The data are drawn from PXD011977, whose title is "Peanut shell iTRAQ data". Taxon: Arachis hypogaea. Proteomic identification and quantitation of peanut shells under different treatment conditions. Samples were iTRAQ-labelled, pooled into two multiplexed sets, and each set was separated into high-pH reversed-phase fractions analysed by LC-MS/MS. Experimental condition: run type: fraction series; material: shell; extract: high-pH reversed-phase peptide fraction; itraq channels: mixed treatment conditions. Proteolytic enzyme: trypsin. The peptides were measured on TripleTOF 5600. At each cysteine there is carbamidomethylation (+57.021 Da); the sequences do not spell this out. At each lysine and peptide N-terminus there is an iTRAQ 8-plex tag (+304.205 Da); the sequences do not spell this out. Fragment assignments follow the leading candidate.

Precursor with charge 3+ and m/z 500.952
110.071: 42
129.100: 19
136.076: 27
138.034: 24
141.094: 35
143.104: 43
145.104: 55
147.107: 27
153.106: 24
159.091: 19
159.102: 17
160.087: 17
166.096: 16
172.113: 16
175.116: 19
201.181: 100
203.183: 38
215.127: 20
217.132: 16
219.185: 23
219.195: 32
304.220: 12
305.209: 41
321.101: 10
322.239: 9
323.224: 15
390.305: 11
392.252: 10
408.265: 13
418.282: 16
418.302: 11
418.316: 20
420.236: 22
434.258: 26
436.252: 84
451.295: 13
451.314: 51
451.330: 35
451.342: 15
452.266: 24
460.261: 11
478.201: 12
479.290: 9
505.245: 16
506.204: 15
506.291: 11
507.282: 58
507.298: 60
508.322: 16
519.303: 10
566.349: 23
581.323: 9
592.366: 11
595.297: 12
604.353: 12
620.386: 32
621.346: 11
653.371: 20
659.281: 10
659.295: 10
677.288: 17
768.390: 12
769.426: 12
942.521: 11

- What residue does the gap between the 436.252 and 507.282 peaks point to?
  The residue mass of alanine (A) is 71.037, which matches the gap of 71.030.

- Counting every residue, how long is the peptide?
  8 residues in total.

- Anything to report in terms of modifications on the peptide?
  No, none to report.

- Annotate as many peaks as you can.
    451.314 y1
  566.349 y2
  653.371 y3
  768.390 y4
  436.252 b1
  507.282 b2
  620.386 b3
  408.265 a1
  479.290 a2
  592.366 a3
  305.209 tag ion

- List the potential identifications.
  1. MAIIDSDK: 99%

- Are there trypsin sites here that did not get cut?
  Missed sites: 0.

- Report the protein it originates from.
  UTP--glucose-1-phosphate uridylyltransferase (Ahy_A09g042924, A0A445BH44), residues 38 to 45; number of other genes with the same peptide: 1.